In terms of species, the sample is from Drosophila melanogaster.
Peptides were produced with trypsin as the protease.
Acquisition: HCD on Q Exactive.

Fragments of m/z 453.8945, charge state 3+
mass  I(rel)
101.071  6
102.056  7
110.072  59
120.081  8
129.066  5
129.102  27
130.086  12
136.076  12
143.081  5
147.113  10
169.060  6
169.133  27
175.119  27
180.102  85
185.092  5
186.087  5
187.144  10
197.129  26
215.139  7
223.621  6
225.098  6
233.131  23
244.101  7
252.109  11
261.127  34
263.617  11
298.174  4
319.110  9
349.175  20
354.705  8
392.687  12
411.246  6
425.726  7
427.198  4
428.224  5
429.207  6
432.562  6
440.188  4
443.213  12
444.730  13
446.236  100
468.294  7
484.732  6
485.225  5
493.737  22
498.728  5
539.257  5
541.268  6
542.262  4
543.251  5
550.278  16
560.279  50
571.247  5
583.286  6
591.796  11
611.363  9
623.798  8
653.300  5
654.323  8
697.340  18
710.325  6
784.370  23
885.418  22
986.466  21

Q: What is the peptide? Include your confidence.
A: IM[Oxidation]LTTSHNPSSR [0.99]

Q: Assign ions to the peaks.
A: 175.119 -> y1+ +R | 446.236 -> y4+ +PSS | 223.621 -> y4++ | 560.279 -> y5+ +N | 697.340 -> y6+ +H | 349.175 -> y6++ | 784.370 -> y7+ +S | 392.687 -> y7++ | 885.418 -> y8+ +T | 443.213 -> y8++ | 986.466 -> y9+ +T | 493.737 -> y9++ | 550.278 -> y10++ +L | 623.798 -> y11++ +M[Oxidation] | 261.127 -> b2+ +IM[Oxidation] | 428.224 -> y4-H2O+ | 429.207 -> y4-NH3+ | 543.251 -> y5-NH3+ | 484.732 -> y9-H2O++ | 485.225 -> y9-NH3++ | 541.268 -> y10-H2O++ | 591.796 -> y11-CH4SO++ | 197.129 -> b2-CH4SO+ | 233.131 -> a2+ | 432.562 -> precursor-CH4SO+++ | 185.092 -> PS internal | 187.144 -> LT-CO internal | 215.139 -> LT internal | 225.098 -> SH internal | 252.109 -> HN internal | 440.188 -> TSHN internal | 110.072 -> Imm-H

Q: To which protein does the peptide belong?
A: GM02712p (CG11920, Q95SD3), residues 83 to 94 (other genes whose proteins hold it: 1).